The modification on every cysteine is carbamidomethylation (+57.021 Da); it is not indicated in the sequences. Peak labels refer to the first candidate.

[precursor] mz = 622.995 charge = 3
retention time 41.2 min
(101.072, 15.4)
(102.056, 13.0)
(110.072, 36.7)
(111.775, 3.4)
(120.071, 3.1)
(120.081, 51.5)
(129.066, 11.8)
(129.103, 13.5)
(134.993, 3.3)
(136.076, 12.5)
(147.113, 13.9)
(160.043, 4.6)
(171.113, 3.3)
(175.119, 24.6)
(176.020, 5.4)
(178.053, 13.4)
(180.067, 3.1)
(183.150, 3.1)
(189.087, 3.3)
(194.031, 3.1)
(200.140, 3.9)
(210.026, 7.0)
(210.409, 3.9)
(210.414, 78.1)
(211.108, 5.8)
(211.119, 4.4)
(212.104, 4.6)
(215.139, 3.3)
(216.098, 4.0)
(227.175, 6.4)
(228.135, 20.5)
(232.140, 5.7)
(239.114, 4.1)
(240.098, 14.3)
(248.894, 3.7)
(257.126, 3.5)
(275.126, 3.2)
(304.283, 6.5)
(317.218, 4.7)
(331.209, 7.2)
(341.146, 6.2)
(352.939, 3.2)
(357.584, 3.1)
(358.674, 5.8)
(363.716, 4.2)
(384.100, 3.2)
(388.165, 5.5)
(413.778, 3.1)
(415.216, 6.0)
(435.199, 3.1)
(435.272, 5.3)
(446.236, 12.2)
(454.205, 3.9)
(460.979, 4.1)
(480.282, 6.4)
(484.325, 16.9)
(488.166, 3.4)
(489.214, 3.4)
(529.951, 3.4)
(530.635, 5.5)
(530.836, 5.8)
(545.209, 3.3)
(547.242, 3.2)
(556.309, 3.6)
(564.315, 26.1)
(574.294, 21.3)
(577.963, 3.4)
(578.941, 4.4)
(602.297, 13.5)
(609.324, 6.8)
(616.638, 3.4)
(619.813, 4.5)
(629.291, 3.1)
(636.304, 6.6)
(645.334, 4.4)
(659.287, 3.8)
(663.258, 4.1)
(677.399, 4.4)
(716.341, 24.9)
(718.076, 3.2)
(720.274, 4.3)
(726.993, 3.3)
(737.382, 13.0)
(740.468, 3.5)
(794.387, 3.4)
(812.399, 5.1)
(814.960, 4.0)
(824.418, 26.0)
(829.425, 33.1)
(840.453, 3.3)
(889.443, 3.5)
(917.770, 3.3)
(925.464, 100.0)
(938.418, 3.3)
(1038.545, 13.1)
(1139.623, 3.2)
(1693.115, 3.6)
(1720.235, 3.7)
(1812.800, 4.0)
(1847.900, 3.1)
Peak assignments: 925.46 y8, 829.43 b7, 824.42 y7, 716.34 b6, 228.14 b2, 101.07 imm Q, 147.11 y1, 129.10 y1-H2O, 602.30 b5, 1038.55 y9, 102.06 imm E, 737.38 y6, 136.08 imm Y, 609.32 y5, 480.28 y4, 211.11 b2-NH3, 388.17 int(CIN), 812.40 b7-NH3, 317.22 y3, 200.14 a2, 489.21 b4
Likeliest peptide: VQTCINLITSQEYAVK
Chance of being right: 98%
Modified residues: only the fixed ones
Bonds covered: 12 of 15
Protein match: MAP kinase-interacting serine/threonine-protein kinase 2 (MKNK2, Q9HBH9)
Observed mass: 1865.963 Da

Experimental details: Species of origin: Homo sapiens. Conditions of this sample: strain: U2OS; material: cells; method: Q Exactive HF; fraction: F5. Digestion enzyme: trypsin. Peptide fragmentation: HCD.